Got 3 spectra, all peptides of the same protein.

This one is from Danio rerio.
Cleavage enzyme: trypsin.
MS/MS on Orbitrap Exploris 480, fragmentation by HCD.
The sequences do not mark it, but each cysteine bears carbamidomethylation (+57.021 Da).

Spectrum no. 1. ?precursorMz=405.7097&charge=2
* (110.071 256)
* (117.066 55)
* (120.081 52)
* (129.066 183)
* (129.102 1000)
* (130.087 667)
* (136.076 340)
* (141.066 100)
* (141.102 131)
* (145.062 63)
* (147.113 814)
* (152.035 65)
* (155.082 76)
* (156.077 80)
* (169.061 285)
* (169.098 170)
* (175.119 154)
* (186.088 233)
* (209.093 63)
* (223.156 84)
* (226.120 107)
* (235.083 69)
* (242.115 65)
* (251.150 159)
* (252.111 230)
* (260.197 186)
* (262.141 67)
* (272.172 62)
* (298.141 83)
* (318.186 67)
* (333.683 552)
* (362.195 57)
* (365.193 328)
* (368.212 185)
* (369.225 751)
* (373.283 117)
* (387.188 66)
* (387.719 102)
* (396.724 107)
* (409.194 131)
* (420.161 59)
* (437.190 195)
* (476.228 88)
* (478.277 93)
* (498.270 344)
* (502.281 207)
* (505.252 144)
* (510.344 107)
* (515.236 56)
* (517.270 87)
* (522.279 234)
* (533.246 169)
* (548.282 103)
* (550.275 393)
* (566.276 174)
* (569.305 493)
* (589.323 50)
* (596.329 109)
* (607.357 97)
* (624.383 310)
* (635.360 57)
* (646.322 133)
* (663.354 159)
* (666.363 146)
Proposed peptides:
  SGPAEPPR | 99%
Marked peaks: 369.225 y3, 333.683 y6++, 569.305 y5, 498.270 y4, 175.119 y1, 666.363 y6, 226.120 int. GPA, 298.141 int. PAE, 242.115 b3, 145.062 b2, 272.172 y2, 362.195 y7++, 117.066 a2

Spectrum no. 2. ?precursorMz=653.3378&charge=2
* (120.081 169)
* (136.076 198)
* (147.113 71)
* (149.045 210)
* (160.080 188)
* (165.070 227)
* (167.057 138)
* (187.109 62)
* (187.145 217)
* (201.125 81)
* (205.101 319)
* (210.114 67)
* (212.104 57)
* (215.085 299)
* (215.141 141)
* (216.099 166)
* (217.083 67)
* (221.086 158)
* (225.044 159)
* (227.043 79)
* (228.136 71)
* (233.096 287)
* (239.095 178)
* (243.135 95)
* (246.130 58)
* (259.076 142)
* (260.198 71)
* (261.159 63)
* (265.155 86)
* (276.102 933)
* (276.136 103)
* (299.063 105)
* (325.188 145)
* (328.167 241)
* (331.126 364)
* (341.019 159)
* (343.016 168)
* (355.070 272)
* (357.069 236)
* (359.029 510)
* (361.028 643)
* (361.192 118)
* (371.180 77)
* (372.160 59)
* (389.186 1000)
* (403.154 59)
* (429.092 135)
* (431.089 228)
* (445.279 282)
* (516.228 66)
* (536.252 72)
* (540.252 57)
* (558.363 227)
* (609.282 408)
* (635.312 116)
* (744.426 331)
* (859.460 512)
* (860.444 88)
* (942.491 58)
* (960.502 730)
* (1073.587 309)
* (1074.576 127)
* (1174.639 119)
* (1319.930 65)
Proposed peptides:
  MTLTDGEIGQLK | 90%
Marked peaks: 960.502 y9, 859.460 y8, 744.426 y7, 205.101 a2, 1073.587 y10, 215.085 b2-H2O, 233.096 b2, 445.279 y4, 328.167 b3-H2O, 558.363 y5, 1174.639 y11, 147.113 y1, 260.198 y2, 942.491 y9-H2O

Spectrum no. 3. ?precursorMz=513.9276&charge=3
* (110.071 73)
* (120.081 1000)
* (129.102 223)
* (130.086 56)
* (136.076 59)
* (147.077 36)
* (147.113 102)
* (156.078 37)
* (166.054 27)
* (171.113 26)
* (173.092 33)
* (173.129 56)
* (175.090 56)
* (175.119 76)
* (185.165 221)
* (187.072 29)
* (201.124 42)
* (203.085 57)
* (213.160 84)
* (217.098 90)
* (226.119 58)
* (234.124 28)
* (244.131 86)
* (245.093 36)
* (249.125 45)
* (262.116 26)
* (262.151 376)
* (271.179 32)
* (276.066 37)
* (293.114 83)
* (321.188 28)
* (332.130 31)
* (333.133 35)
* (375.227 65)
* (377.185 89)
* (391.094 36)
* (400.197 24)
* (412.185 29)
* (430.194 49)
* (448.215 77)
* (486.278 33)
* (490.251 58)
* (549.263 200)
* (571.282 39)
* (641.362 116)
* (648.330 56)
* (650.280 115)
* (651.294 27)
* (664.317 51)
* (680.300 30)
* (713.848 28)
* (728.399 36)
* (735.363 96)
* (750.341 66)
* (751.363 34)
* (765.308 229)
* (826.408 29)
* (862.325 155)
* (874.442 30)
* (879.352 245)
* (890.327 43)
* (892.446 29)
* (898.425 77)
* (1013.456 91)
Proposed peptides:
  IVADKDYSVTAN[Deamidated]SR | 99%
Marked peaks: 262.151 y2, 185.165 a2, 549.263 y5, 735.363 y7, 1013.456 y9, 377.185 y3, 213.160 b2, 448.215 y4, 898.425 y8, 175.119 y1, 136.076 imm Y, 648.330 y6, 664.317 y12++, 430.194 int. ADKD, 571.282 y10++, 874.442 b8-H2O, 892.446 b8, 713.848 y13++

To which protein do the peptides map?
L-lactate dehydrogenase B-A chain (ldhba, Q9PVK4).

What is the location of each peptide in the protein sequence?
SGPAEPPR (14-21), IVADKDYSVTANSR (78-91), MTLTDGEIGQLK (307-318).

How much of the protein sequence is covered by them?
34 of 334 residues (10%).